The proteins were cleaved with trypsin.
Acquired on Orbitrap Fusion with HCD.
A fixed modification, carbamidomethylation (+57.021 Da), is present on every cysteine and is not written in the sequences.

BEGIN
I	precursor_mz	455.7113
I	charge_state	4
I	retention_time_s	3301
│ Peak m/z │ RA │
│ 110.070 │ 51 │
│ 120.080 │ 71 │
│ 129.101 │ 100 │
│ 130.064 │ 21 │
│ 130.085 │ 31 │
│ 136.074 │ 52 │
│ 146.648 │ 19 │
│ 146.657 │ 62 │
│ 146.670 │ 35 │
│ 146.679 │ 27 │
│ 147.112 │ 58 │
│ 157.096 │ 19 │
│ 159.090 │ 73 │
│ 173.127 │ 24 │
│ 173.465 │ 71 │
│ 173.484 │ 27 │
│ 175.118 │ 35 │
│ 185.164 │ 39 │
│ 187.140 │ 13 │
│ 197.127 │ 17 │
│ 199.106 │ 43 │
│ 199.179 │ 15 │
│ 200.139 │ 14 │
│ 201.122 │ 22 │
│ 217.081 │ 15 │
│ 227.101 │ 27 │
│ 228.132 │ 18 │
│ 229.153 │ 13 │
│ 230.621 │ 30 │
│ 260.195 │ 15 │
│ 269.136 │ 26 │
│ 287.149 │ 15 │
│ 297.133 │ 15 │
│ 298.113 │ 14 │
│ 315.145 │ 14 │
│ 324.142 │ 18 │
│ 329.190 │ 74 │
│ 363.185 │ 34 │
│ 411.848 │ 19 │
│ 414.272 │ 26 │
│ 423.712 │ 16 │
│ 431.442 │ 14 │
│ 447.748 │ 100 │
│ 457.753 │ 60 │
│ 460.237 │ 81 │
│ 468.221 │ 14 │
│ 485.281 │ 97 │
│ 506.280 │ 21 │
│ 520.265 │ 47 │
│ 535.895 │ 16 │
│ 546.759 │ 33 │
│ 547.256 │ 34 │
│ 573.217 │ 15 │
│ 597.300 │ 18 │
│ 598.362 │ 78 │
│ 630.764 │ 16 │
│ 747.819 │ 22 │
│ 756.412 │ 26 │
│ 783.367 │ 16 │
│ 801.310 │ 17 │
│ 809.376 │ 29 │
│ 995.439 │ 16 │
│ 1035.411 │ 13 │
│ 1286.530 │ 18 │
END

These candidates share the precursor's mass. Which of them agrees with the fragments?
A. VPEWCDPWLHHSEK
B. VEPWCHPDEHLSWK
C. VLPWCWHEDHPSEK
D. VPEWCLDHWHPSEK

D: VPEWCLDHWHPSEK. b and y ion matches: 4 for A, 2 for B, 5 for C and 8 for D.

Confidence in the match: 99%
Peak assignments:
mz,ion
129.101,y1-H2O
460.237,y4
159.090,immonium W
147.112,y1
110.070,immonium H
363.185,y3
130.085,y1-NH3
230.621,y4^2
747.819,y11^2
597.300,y5
197.127,b2
783.367,y6